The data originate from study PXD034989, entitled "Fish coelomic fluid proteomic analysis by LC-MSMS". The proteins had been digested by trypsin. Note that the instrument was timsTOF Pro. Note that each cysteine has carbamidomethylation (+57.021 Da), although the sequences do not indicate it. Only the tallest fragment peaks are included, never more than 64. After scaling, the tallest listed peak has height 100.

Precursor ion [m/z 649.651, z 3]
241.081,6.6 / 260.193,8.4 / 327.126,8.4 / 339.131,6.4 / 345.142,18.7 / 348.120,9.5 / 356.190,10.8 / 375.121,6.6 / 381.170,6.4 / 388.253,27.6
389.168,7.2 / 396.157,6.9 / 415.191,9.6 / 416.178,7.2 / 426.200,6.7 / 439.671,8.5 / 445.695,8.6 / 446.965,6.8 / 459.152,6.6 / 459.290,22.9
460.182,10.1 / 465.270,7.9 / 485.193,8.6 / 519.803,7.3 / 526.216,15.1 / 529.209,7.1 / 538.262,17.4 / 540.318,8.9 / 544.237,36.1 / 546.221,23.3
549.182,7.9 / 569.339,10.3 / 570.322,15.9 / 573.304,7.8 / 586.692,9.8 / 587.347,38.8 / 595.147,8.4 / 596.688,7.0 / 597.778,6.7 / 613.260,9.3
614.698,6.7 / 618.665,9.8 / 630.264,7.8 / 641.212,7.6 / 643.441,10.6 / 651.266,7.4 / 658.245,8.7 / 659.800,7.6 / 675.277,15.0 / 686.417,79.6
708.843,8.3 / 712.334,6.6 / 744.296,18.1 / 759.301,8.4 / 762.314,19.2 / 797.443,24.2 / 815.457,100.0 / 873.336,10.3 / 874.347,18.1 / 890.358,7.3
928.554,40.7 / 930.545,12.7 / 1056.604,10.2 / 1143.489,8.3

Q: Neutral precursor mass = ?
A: 1945.931 Da, where the mass equals 3 times (m/z − 1.00728).

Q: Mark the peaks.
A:
260.193: y2 +LK
388.253: y4 +GA
459.290: y5 +A
587.347: y6 +Q
686.417: y7 +V
815.457: y8 +E
928.554: y9 +L
1056.604: y10 +Q
415.191: b4
544.237: b5 +E
675.277: b6 +M
762.314: b7 +S
570.322: y6-NH3
797.443: y8-H2O
519.803: y10-H2O^2
526.216: b5-H2O
658.245: b6-NH3
744.296: b7-H2O
873.336: b8-H2O
327.126: int SEQ-H2O
345.142: int SEQ
348.120: int EMS
356.190: int VQAG
460.182: int AQEM

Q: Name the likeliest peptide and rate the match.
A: SQAQEMSEQLEVQAGALK (confidence 99%)

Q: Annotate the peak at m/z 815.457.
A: The annotation at m/z 815.457 is y8, which stands for the last 8 residues (EVQAGALK), charge 1+.

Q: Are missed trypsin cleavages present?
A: Count: 0.

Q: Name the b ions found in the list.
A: b4, b5, b6 and b7.

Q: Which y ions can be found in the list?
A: y2, y4, y5, y6, y7, y8, y9 and y10.